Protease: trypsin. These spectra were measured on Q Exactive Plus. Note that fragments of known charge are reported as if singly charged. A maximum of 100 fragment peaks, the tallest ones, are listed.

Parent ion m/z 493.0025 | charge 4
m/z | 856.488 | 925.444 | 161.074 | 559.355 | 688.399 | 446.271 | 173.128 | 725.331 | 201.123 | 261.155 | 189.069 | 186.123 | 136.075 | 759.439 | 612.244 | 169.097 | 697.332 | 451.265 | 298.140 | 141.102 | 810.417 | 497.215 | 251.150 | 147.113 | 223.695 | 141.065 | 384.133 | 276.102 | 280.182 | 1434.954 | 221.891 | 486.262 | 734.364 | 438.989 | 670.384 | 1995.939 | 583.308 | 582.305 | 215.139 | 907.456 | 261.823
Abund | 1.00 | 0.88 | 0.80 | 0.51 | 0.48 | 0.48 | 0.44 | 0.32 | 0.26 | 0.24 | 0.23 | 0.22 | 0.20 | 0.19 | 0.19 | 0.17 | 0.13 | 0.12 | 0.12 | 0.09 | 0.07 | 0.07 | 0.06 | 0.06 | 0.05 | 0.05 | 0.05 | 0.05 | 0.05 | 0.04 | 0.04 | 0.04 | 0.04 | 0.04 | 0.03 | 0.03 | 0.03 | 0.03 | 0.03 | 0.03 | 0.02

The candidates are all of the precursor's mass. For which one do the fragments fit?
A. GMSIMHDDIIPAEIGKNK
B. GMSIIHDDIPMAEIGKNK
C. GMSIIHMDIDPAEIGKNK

C, which is GMSIIHMDIDPAEIGKNK.

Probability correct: 99%
Interpreted peaks: 147.113 y(1); 261.155 y(2); 446.271 y(4); 559.355 y(5); 280.182 y(5) 2+; 688.399 y(6); 759.439 y(7); 856.488 y(8); 486.262 y(9) 2+; 734.364 y(13) 2+; 189.069 b(2); 276.102 b(3); 670.384 y(6)-H2O; 161.074 a(2); 141.102 int PA-CO; 169.097 int PA; 173.128 int SI-CO; 186.123 int GK; 201.123 int SI; 251.150 int IH; 298.140 int PAE; 384.133 int HMD; 451.265 int SIIH; 497.215 int IHMD